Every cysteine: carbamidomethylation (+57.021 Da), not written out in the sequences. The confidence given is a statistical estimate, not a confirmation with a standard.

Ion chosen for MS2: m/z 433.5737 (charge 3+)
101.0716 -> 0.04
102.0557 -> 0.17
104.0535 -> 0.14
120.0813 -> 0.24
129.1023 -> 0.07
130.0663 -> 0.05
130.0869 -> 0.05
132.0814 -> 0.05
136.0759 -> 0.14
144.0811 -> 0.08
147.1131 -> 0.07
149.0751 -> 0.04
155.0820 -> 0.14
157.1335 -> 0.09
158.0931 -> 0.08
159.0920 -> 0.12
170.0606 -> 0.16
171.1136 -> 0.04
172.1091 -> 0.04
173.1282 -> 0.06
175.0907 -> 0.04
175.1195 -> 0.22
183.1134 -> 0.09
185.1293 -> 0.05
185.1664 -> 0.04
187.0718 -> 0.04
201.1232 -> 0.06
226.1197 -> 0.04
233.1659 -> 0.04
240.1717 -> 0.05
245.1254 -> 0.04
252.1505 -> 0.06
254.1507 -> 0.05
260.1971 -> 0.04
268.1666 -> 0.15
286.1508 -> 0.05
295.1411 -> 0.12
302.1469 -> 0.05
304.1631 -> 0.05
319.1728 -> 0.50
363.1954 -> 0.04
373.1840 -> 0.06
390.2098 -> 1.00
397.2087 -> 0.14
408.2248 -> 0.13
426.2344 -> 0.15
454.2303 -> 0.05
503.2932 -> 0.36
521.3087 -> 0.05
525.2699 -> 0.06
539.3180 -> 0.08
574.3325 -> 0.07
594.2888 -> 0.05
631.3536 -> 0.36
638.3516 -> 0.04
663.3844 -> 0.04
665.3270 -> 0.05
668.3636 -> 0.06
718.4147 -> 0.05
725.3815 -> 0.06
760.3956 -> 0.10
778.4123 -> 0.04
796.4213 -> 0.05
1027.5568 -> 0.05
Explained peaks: [(390.2098, "y4"), (319.1728, "y3"), (631.3536, "y7"), (503.2932, "y5"), (175.1195, "y1"), (102.0557, "Imm-E"), (268.1666, "internal-PGL"), (426.2344, "b5"), (155.0820, "internal-PG"), (397.2087, "internal-PGLE"), (408.2248, "b5-H2O"), (760.3956, "y8"), (183.1134, "b2-H2O"), (157.1335, "internal-AI-CO"), (539.3180, "b6"), (158.0931, "y1-NH3"), (574.3325, "y6"), (252.1505, "y5^2"), (525.2699, "internal-PGLEGA"), (173.1282, "a2"), (668.3636, "b7"), (373.1840, "y4-NH3"), (201.1232, "b2"), (725.3815, "b8"), (796.4213, "b9"), (185.1293, "internal-AI"), (1027.5568, "y11"), (302.1469, "y3-NH3"), (254.1507, "b3-H2O"), (454.2303, "internal-PGLEG"), (521.3087, "b6-H2O"), (778.4123, "b9-H2O"), (226.1197, "internal-APG"), (171.1136, "internal-GL"), (187.0718, "internal-EG"), (245.1254, "y2-NH3")]
Proposed peptide: ISAPGLEGAIAGSR (firm)
Modified residues: none; Elemental formula: C55H95N17O19; Mass error: +0.2 ppm; Explained intensity: 71%; From protein: Eukaryotic translation initiation factor 5B (SMACR_01718, A0A8S9A5E6); Protein's organism: Sordaria macrospora; Order not shown by the fragments: I1-S2, P4-G5, G12-S13

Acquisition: The sample was taken from Sordaria macrospora. The study establishes TurboID-based proximity labeling (BioID) in the filamentous fungus Sordaria macrospora, using the STRIPAK complex interactor SCI1 as bait. Four biological replicates of a deletion strain complemented with SCI1-TurboID and four of a control strain expressing free TurboID were biotin-boosted, and biotinylated proteins were affinity-enriched and quantified label-free. Conditions of this sample: material: mycelium; medium: Sordaria Westergaard's medium with 50 nM biotin and 40 mg/L arginine; time: 4 days growth; treatment: biotin boost 10 µM, 30 min; extract: biotin affinity purification (Strep-Tactin). Proteins were digested with trypsin. Instrument used: Q Exactive HF. Fragment m/z values are singly charged equivalents where a charge could be assigned, and as recorded otherwise.